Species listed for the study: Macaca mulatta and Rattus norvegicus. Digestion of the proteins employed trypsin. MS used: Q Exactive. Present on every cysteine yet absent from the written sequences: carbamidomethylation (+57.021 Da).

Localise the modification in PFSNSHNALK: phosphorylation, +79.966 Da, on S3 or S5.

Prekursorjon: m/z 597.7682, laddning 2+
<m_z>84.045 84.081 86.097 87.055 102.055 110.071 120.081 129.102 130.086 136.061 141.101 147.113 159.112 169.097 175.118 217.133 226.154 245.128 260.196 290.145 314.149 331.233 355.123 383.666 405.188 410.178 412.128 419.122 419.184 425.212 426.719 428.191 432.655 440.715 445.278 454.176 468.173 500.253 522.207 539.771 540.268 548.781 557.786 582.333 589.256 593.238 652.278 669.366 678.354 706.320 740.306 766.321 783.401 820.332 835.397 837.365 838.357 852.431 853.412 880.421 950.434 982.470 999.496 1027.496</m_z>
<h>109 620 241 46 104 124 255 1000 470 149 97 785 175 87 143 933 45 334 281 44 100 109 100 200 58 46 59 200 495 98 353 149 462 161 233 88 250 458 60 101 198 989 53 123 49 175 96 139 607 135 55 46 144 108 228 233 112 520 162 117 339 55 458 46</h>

PFS(ph)NSHNALK, with S3 as the site. The ion evidence from b3 at 412.128, y6 at 669.366 and y7 at 783.401 matches a modified S3 and not a modification on S5.

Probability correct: 99%
What each peak is:
y1-H2O 129.102
precursor-H3PO4^2+ 548.781
a2 217.133
y1 147.113
immonium K-NH3 84.081
y8-H3PO4 852.431
b8-H3PO4^2+ 419.184
y1-NH3 130.086
b7^2+ 432.655
y9-H3PO4^2+ 500.253
y9-H3PO4 999.496
y8-H3PO4^2+ 426.719
b9-H3PO4 950.434
b2 245.128
y2 260.196
immonium F 120.081
b8^2+ 468.173
immonium L/I 86.097
b8-H3PO4 837.365
y4 445.278
b7-H3PO4^2+ 383.666
b4-H3PO4 428.191
y7 783.401
y6 669.366
immonium H 110.071
y5 582.333
y3 331.233
b3-H3PO4 314.149
b6-H3PO4 652.278
b3 412.128
precursor-NH3^2+ 589.256
immonium N 87.055
b7-H3PO4 766.321
internal-SHNA 410.178